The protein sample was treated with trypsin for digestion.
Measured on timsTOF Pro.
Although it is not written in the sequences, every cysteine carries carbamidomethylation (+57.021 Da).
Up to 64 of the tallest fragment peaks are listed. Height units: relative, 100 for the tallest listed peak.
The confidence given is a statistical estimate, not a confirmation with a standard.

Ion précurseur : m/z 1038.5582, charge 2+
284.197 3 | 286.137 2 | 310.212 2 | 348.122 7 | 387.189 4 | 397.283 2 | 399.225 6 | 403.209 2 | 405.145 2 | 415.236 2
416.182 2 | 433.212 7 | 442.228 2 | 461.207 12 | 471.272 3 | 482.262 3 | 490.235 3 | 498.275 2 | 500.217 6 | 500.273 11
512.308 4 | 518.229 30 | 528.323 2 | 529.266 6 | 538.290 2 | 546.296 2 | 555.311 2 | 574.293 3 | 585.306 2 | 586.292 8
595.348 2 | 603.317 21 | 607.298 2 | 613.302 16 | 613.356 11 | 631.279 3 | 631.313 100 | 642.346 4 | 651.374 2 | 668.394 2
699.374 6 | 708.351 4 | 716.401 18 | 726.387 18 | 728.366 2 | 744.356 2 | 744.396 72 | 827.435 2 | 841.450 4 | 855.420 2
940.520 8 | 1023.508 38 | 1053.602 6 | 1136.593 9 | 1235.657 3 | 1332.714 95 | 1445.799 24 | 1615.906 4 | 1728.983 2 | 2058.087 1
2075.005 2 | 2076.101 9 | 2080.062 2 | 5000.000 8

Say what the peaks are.
b(6) 631.313
y(12) 1332.714
b(7) 744.396
y(9) 1023.508
b(5) 518.229
y(13) 1445.799
a(6) 603.317
a(7) 716.401
b(7)-H2O 726.387
b(6)-H2O 613.302
b(4) 461.207
precursor 2076.101
y(10) 1136.593
b(9) 940.520
b(3) 348.122
a(4) 433.212
b(10) 1053.602
int DIGI 399.225
b(5)-H2O 500.217
b(8) 841.450
int TDIG 387.189
y(6) 708.351
y(15) 1615.906
y(11) 1235.657
int IGI 284.197
a(5) 490.235
int IGII 397.283
int IPV 310.212
y(5) 607.298
int DIG 286.137
y(16) 1728.983
y(7) 855.420
y(3) 403.209

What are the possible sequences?
MTDIGIIPVLPAFTGFMPR
ID confidence: 0.99

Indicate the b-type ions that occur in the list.
b3, b4, b5, b6, b7, b8, b9 and b10.

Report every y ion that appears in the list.
y3, y5, y6, y7, y9, y10, y11, y12, y13, y15 and y16.

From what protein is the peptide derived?
Alpha-N-acetylglucosaminidase (XAT740_LOCUS38329, A0A815RL17, Adineta ricciae), residues 244 to 262; the same sequence is also encoded elsewhere (other genes: 17).